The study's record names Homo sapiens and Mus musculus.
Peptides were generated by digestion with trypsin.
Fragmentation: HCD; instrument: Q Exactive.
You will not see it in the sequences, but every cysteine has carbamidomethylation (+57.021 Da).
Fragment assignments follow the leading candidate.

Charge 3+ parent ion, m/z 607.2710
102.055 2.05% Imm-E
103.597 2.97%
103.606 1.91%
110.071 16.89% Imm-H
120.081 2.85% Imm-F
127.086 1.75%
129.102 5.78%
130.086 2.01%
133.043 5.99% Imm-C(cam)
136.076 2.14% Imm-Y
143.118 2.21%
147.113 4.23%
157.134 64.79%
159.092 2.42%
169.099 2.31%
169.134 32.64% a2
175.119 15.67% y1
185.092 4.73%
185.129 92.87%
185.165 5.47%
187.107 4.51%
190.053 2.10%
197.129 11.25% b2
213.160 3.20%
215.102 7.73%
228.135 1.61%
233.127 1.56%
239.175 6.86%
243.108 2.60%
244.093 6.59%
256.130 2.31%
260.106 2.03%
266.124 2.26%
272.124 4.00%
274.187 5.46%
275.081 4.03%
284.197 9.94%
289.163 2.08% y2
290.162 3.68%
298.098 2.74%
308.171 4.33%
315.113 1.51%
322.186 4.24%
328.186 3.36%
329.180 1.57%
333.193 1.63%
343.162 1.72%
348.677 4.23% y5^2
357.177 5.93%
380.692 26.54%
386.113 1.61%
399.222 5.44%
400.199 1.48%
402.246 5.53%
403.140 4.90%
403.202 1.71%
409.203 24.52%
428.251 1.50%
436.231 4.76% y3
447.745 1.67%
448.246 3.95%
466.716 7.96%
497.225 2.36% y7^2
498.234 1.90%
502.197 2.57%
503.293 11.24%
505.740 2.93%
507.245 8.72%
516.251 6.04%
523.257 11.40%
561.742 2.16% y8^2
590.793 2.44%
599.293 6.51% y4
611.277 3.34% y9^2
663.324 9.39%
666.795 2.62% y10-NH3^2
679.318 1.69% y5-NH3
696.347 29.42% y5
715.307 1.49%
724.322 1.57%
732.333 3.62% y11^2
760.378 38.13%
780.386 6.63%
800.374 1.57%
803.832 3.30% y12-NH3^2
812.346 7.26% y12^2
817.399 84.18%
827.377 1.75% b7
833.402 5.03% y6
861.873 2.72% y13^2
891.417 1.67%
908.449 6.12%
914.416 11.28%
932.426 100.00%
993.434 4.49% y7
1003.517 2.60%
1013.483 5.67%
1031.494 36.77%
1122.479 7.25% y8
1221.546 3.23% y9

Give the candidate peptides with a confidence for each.
PVCNQVECHPYFNR 99%

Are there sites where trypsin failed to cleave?
No.

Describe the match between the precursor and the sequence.
Calculated m/z 607.2716 implies an error of -1.0 ppm.

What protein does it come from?
Aldo-keto reductase family 1 member C3 (AKR1C3, P42330, Homo sapiens), residues 186 to 199.

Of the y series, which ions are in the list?
y1, y2, y3, y4, y5, y6, y7, y8, y9, y11, y12 and y13.